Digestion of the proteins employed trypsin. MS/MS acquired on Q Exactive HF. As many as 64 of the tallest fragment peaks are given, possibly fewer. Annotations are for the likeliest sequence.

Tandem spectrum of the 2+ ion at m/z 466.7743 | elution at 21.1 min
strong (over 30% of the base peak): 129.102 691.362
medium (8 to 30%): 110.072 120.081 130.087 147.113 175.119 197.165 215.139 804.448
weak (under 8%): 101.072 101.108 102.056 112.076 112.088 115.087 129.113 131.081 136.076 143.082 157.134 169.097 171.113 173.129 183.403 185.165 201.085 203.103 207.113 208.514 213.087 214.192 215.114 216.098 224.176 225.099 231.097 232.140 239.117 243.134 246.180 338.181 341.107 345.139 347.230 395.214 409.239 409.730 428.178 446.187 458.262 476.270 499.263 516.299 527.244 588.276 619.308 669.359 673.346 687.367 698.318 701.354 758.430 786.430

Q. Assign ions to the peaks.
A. 147.113 y1 | 246.180 y2 | 347.230 y3 | 476.270 y4 | 691.362 y6 | 804.448 y7 | 687.367 b6 | 786.430 b7 | 129.102 y1-H2O | 130.087 y1-NH3 | 673.346 y6-H2O | 224.176 b2-H2O | 669.359 b6-H2O | 101.108 a1 | 214.192 a2 | 458.262 parent-NH3++ | 345.139 int(SQE) | 446.187 int(SQET) | 101.072 imm Q | 102.056 imm E

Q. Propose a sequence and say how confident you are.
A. KISQETVK 99%

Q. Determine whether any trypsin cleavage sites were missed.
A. The enzyme failed to cut after K1, giving a count of 1.

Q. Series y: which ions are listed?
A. y1, y2, y3, y4, y6 and y7.

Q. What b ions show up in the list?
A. b6 and b7.